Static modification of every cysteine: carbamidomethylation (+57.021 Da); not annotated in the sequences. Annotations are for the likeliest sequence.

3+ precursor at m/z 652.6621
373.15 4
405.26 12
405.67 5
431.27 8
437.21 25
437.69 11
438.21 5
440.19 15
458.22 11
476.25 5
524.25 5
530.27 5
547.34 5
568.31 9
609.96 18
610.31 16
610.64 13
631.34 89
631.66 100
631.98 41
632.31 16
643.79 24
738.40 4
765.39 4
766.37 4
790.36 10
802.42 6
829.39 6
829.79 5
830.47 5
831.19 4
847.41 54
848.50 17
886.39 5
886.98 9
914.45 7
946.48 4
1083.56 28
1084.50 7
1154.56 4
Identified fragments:
* 431.27 = y4
* 568.31 = y5
* 802.42 = y7
* 437.21 = y8²⁺
* 530.27 = y10²⁺
* 765.39 = y14²⁺
* 829.79 = y15²⁺
* 886.39 = y16²⁺
* 1083.56 = b10
* 1154.56 = b11
* 1084.50 = b10 13C
Candidate peptides: {"ALIEARNEADASM(ox)HGARK": "highly likely"}
Calculated monoisotopic mass: 1954.9643 Da
Precursor error: +0.1 ppm
Intensity explained: 17%
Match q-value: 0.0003
Order not shown by the fragments: A1-L2, A5-E8, A9-D10, S12-M13, G15-K18

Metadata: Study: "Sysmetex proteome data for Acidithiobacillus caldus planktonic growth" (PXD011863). The sample analysed here came from Acidithiobacillus caldus. Conditions of this sample: material: planktonic cells. Digestion of the proteins employed trypsin. Mass spectrometer: LTQ Orbitrap Elite. Fragment m/z values are accurate only to about 0.5.